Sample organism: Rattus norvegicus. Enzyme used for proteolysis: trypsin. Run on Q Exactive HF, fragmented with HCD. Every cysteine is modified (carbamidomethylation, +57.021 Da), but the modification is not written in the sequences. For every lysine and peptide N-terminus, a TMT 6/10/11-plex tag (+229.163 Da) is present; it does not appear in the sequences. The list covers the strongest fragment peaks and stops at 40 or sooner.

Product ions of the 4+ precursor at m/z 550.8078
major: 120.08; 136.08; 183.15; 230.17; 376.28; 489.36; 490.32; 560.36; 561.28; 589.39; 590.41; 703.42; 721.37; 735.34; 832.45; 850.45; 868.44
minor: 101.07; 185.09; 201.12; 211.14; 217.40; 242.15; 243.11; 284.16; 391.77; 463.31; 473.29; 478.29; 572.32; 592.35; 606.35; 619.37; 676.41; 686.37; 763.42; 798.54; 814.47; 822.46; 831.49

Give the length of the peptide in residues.
16 residues.

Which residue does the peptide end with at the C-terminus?
K, that is, lysine.

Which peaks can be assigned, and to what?
y1 = 376.28 | y2 = 490.32 | y3 = 589.39 | y4 = 703.42 | y5 = 831.49 | b2 = 478.29 | b4 = 606.35 | b5 = 721.37 | b6 = 868.44 | y2-NH3 = 473.29 | y5-NH3 = 814.47 | int(TV) = 201.12 | int(IQ) = 242.15 | int(QN) = 243.11 | Q immonium = 101.07 | F immonium = 120.08 | cleaved tag = 230.17

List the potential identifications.
FTAGDFSTTVIQNVNK
Estimated probability: 0.99